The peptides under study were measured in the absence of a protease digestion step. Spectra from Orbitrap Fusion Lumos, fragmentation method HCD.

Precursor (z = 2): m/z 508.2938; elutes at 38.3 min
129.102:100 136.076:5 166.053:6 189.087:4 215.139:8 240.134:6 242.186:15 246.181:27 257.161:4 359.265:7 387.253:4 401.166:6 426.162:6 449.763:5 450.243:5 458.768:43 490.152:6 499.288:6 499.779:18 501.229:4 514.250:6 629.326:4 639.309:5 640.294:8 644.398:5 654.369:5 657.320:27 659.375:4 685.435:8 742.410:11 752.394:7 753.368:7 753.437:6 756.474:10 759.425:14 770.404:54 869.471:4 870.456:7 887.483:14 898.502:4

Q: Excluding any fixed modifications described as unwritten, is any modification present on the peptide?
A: No modifications to list.

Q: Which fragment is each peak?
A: y2 at 246.181 | y3 at 359.265 | y6 at 644.398 | y7 at 759.425 | y8 at 887.483 | b2 at 257.161 | b4 at 501.229 | b6 at 657.320 | b7 at 770.404 | b8 at 898.502 | y8-H2O at 869.471 | y8-NH3 at 870.456 | b2-NH3 at 240.134 | b6-H2O at 639.309 | b6-NH3 at 640.294 | b7-H2O at 752.394 | a6 at 629.326 | a7 at 742.410 | prec-H2O²⁺ at 499.288 | prec-NH3²⁺ at 499.779 | int. LK at 242.186 | int. DEGV at 401.166

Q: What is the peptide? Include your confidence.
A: KQDEGVLKV
Match probability: 99%

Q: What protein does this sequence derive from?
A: Peptidyl-prolyl cis-trans isomerase FKBP4 (FKBP4, Q02790), residues 28 to 36.

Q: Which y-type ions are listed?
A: y2, y3, y6, y7 and y8.